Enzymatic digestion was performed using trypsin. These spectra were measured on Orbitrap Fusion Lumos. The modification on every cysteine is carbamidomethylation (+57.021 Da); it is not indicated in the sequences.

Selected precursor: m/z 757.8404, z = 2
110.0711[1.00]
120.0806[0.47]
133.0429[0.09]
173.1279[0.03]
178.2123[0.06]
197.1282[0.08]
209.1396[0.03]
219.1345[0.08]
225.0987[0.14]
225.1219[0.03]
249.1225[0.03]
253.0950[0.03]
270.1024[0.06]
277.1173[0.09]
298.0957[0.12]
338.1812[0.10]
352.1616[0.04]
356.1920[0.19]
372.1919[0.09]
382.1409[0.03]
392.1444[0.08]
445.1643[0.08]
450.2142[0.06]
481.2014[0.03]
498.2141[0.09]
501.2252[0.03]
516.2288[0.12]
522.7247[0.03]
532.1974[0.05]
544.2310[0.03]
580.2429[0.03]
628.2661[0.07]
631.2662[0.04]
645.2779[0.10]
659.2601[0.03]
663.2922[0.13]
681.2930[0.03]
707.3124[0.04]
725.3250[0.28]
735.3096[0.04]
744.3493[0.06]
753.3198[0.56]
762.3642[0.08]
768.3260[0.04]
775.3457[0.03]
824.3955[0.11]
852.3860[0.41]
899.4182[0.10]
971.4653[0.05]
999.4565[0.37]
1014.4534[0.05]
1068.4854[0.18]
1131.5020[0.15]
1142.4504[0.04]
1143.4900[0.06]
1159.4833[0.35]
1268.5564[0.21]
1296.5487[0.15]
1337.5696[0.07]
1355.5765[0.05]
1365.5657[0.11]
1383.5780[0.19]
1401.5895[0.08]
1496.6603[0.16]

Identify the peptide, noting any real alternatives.
[Gln->pyro-Glu]-QIFEDHVFCHSL - high

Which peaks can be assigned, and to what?
- 110.0711: immonium H
- 120.0806: immonium F
- 133.0429: immonium C(cam)
- 197.1282: a2
- 219.1345: y2
- 225.0987: int. HS
- 225.1219: b2
- 249.1225: int. FE-CO
- 253.0950: int. DH
- 270.1024: int. CH-CO
- 277.1173: int. FE
- 298.0957: int. CH
- 338.1812: y3-H2O
- 352.1616: int. DHV
- 356.1920: y3
- 372.1919: b3
- 392.1444: int. FED
- 445.1643: int. FCH
- 450.2142: y7 2+
- 481.2014: int. EDHV
- 498.2141: y4-H2O
- 501.2252: b4
- 516.2288: y4
- 532.1974: int. FCHS
- 544.2310: int. HVFC
- 580.2429: b9 2+
- 645.2779: y5-H2O
- 663.2922: y5
- 725.3250: a6
- 735.3096: b6-H2O
- 744.3493: y6-H2O
- 753.3198: b6
- 762.3642: y6
- 824.3955: a7
- 852.3860: b7
- 899.4182: y7
- 971.4653: a8
- 999.4565: b8
- 1014.4534: y8
- 1142.4504: b9-NH3
- 1143.4900: y9
- 1159.4833: b9
- 1268.5564: a10
- 1296.5487: b10
- 1355.5765: a11
- 1365.5657: b11-H2O
- 1383.5780: b11

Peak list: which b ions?
b2, b3, b4, b6, b7, b8, b9, b10 and b11.